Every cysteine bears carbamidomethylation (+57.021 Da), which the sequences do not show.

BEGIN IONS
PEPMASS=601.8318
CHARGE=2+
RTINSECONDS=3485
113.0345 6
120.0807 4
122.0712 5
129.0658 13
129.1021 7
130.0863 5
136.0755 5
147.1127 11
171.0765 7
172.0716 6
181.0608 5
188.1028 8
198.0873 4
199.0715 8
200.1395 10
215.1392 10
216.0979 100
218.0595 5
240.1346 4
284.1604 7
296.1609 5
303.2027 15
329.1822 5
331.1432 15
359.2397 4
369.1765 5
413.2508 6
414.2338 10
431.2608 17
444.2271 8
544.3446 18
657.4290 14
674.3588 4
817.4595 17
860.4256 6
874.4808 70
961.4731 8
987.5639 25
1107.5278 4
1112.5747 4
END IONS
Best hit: TNIGCIIQGVK
Probability correct: 99%
Molecular formula: C51H91N15O16S
Calculated monoisotopic mass: 1201.6489 Da
Precursor neutral mass: 1201.649 Da
Fragment matches: 216.0979 b2; 874.4808 y8; 987.5639 y9; 544.3446 y5; 817.4595 y7; 431.2608 y4; 331.1432 internal IGC; 303.2027 y3; 657.4290 y6; 147.1127 y1; 414.2338 y4-NH3; 188.1028 a2; 199.0715 b2-NH3; 444.2271 internal IGCI; 129.1021 y1-H2O; 413.2508 y4-H2O; 329.1822 b3; 369.1765 b4-NH3; 130.0863 y1-NH3; 218.0595 internal GC; 198.0873 b2-H2O

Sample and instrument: Proteins were digested with trypsin. Which instrument and fragmentation? Orbitrap Exploris 480 and HCD.